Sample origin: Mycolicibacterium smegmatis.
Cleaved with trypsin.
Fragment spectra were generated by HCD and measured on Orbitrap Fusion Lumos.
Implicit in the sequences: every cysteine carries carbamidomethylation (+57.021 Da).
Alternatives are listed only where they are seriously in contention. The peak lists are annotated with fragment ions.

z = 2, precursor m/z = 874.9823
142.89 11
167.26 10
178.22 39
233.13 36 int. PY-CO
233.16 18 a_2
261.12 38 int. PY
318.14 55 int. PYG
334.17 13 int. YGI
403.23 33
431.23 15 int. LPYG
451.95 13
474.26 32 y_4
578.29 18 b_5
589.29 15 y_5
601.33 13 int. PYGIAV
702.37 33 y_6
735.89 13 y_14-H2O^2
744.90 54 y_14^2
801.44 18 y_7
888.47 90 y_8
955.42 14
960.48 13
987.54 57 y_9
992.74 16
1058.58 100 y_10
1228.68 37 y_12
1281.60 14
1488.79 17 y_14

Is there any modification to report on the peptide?
No, none.

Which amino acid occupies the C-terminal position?
R, that is, arginine.

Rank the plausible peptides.
1. FLPYGIAVSVLDTTPR | 0.99

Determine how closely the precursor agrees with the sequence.
Compared with the calculated m/z (874.9827), the error amounts to -0.5 ppm.

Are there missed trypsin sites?
No.

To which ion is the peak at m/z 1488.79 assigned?
You are looking at y_14 at m/z 1488.79, which corresponds to the last 14 residues (PYGIAVSVLDTTPR), charge 1+.